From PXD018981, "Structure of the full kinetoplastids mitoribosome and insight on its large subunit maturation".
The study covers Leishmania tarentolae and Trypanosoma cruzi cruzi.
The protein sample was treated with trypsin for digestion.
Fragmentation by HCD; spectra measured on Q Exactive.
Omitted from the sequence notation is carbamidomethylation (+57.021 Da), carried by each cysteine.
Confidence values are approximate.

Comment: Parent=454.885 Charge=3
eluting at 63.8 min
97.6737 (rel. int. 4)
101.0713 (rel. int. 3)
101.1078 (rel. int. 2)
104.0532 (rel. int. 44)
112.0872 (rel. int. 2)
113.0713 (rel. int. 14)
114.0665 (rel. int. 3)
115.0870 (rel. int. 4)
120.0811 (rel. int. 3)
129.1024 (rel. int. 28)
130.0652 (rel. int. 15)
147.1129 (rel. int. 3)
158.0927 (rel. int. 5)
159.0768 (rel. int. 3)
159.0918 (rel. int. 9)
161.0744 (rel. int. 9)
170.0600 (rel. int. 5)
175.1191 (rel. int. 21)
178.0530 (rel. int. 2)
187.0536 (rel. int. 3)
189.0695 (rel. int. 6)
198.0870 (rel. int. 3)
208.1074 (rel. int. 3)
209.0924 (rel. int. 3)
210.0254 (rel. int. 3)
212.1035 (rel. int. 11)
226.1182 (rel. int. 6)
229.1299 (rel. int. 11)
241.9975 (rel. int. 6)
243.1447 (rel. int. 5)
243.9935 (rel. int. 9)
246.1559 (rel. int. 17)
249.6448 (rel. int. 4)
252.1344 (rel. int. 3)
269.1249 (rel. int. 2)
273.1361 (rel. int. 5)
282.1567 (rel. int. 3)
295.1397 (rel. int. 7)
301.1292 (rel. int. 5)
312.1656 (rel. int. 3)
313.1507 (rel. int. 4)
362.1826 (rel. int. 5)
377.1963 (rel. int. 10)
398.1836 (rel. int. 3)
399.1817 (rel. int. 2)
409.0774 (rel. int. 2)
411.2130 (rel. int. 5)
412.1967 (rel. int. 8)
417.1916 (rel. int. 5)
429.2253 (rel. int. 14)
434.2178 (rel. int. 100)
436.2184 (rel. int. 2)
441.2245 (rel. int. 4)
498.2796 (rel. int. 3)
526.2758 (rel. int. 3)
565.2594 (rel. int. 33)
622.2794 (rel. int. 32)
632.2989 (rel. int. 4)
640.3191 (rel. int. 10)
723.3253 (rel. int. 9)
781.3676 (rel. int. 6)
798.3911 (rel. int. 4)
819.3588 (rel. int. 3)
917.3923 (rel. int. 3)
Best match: KNWPNTGMGMAR (99%)
Modifications: none; Monoisotopic mass: 1361.6333 Da; Explained intensity: 77%; Backbone bonds with an ion: 10 of 11; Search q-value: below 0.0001; Organism: Leishmania tarentolae; Precursor neutral mass: 1361.633 Da
Annotation:
* 434.2178 = y4
* 104.0532 = Imm-M
* 565.2594 = y5
* 622.2794 = y6
* 175.1191 = y1
* 246.1559 = y2
* 113.0713 = b2-H2O++
* 429.2253 = b3
* 212.1035 = int. PN
* 229.1299 = y2-NH3
* 377.1963 = y3
* 640.3191 = b5
* 161.0744 = int. GM-CO
* 159.0918 = Imm-W
* 723.3253 = y7
* 412.1967 = b3-NH3
* 295.1397 = int. PNT-H2O
* 189.0695 = int. GM
* 781.3676 = b7-NH3
* 226.1182 = b2-NH3
* 273.1361 = int. NW-CO
* 158.0927 = y1-NH3
* 243.1447 = b2
* 301.1292 = int. NW
* 362.1826 = b6-H2O++
* 417.1916 = y4-NH3
* 411.2130 = b3-H2O
* 798.3911 = b7
* 313.1507 = int. PNT
* 526.2758 = b4
* 398.1836 = int. NWP
* 159.0768 = int. TG
* 819.3588 = y8-H2O
* 917.3923 = y9-NH3
* 498.2796 = a4
* 101.1078 = a1
* 112.0872 = Imm-R-NH3